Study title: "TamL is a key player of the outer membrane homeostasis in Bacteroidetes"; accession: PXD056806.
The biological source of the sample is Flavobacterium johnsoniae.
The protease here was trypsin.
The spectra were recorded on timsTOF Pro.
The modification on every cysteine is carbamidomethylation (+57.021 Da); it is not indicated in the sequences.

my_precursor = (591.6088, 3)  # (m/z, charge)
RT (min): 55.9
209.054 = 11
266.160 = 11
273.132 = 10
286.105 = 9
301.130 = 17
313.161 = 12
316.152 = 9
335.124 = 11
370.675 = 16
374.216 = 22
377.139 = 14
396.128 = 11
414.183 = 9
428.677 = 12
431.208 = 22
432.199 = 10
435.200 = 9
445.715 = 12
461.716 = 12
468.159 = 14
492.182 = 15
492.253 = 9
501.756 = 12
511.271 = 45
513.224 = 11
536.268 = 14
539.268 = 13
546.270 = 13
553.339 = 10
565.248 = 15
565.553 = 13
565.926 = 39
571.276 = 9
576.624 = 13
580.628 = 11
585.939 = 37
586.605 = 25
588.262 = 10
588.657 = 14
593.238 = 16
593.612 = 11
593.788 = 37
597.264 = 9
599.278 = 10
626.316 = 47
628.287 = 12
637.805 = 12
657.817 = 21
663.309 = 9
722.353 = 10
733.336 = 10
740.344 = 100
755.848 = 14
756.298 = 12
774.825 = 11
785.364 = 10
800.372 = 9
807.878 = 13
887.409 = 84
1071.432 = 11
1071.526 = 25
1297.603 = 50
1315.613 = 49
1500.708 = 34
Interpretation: GTNWQDAIFN(+0.98)NHAQR
Confidence: 70%
Other contenders: GTNWQDAIFNN(+0.98)HAQR 25%
Protein match: TonB-linked outer membrane protein, SusC/RagA family (SAMN05444388_101374, A0A1M5GE35) | Position in protein: 292-306 | Organism: Flavobacterium johnsoniae | Observed mass: 1771.805 Da
Ions assigned (top candidate):
| m/z | ion |
|---|---|
| 374.216 | y3 |
| 511.271 | y4 |
| 313.161 | y5++ |
| 740.344 | y6 |
| 370.675 | y6++ |
| 887.409 | y7 |
| 1071.526 | y9 |
| 536.268 | y9++ |
| 593.788 | y10++ |
| 657.817 | y11++ |
| 1500.708 | y12 |
| 807.878 | y13++ |
| 1297.603 | y11-NH3 |
| 756.298 | b7-NH3 |
| 585.939 | parent-NH3+++ |
| 301.130 | int NW |